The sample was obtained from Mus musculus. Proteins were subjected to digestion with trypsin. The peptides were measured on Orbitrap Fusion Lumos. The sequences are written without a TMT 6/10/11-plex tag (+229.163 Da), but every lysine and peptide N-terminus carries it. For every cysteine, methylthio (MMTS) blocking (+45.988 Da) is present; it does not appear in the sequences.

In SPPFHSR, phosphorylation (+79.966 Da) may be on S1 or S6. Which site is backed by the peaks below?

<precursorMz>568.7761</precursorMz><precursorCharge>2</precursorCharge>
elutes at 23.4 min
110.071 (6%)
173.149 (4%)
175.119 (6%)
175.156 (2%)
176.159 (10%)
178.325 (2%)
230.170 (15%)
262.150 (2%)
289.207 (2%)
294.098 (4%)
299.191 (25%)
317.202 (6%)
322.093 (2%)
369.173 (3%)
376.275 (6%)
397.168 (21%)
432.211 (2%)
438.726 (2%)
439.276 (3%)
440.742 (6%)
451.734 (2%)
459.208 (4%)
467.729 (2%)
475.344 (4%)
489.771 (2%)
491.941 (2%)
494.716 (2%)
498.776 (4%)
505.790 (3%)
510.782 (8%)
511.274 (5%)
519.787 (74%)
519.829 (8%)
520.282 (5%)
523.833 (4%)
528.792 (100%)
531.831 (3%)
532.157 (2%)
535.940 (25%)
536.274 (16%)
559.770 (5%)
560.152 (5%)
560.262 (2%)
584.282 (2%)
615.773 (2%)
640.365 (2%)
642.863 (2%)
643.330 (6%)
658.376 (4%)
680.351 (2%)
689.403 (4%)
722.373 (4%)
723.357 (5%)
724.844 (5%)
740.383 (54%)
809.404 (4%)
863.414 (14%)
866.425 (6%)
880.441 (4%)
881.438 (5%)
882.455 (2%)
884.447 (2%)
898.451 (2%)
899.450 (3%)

b1 at 397.168, y5 at 643.330 and y6 at 740.383: consistent with S1, not with S6. Site assignment: S1 (S(ph)PPFHSR).

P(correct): 98%
Peak labels: 110.071 -> immonium H; 175.119 -> y1; 230.170 -> tag ion; 262.150 -> y2; 369.173 -> a1; 397.168 -> b1; 519.787 -> parent-H3PO4++; 559.770 -> parent-H2O++; 560.262 -> parent-NH3++; 640.365 -> b4-H3PO4; 643.330 -> y5; 722.373 -> y6-H2O; 723.357 -> y6-NH3; 740.383 -> y6